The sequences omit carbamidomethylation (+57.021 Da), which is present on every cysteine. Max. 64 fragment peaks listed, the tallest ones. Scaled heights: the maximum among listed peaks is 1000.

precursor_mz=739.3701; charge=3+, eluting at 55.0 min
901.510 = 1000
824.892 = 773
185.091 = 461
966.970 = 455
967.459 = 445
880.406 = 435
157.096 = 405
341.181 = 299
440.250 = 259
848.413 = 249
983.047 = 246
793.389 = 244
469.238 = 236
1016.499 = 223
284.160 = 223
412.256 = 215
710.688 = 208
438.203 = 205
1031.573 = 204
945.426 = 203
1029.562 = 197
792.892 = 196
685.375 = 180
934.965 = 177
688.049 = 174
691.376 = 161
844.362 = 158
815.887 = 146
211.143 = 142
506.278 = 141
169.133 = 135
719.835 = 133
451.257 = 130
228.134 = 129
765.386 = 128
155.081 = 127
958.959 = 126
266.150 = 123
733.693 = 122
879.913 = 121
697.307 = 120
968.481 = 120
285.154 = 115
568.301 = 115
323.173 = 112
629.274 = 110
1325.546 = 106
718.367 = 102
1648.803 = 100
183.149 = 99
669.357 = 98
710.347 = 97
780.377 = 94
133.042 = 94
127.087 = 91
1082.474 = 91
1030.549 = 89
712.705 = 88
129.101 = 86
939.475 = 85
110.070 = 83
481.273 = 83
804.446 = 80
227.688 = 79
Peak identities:
- y14^2+, 824.89
- b2, 185.09
- y17^2+, 966.97
- y15-NH3^2+, 880.41
- a2, 157.10
- b4, 341.18
- b5, 440.25
- y14-CH4SO^2+ isotope, 793.39
- y18^2+, 1016.50
- b3, 284.16
- a5, 412.26
- y4, 438.20
- y8, 945.43
- y14-CH4SO^2+, 792.89
- y17-CH4SO^2+, 934.97
- y7, 844.36
- y14-H2O^2+, 815.89
- int PI, 211.14
- y12^2+, 719.84
- int VQ, 228.13
- b3-H2O, 266.15
- p-NH3^3+, 733.69
- y15-H2O^2+, 879.91
- y6, 697.31
- int GVQ, 285.15
- b6, 568.30
- b4-H2O, 323.17
- y11, 1325.55
- y14, 1648.80
- int PI-CO, 183.15
- Imm-C(cam), 133.04
- y9, 1082.47
- y1-H2O, 129.10
- Imm-H, 110.07
- int PVGVQ, 481.27
Ranking: {"SPVGVQPILNEHTFCVGM(+15.99)SK": "high"}
Modifications: oxidation on M18
Elemental formula: C96H154N26O30S2
Calculated monoisotopic mass: 2215.0766 Da
Mass error: +5.4 ppm
Matched intensity: 57%
Source protein: Haptoglobin-related protein (HPR, P00739)
Measured neutral mass: 2215.088 Da

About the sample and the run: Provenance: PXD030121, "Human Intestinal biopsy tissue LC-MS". The sample was taken from Homo sapiens. The peptides come from proteins digested with trypsin. Fragmentation by HCD; spectra measured on Orbitrap Exploris 480.